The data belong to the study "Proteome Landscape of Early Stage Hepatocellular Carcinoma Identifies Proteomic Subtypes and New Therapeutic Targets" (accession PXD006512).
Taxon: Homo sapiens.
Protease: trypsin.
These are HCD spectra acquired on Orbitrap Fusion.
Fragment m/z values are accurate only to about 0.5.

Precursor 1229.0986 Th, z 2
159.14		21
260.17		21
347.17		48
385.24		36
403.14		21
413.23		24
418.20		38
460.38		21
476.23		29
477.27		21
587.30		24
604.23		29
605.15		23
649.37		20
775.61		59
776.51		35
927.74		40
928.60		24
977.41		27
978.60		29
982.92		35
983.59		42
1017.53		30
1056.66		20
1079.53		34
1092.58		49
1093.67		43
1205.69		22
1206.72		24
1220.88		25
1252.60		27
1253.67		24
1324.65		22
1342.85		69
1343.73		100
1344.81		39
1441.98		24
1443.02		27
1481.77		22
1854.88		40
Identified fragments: 260.17 [y2], 347.17 [b2], 460.38 [y4], 476.23 [b3], 587.30 [b4-17], 604.23 [b4], 775.61 [y7], 776.51 [y7 M+1], 927.74 [y16(2+)], 977.41 [y9], 1092.58 [y10], 1093.67 [y10 M+1], 1205.69 [y11], 1252.60 [b9], 1253.67 [b9 M+1], 1324.65 [y12-18], 1342.85 [y12], 1441.98 [y13], 1443.02 [y13 M+1]
First choice: WC[Carbamidomethyl]EQPEWVHIDTTPFASLLK, probability 0.99
Formula: C114H165N27O32S | Calculated mass: 2456.1835 Da | Precursor error: -0.3 ppm | Intensity explained: 49% | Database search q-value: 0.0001 | Residues whose order the peaks leave open: W1-C2, P5-W7, P14-A16, S17-L18, L19-K20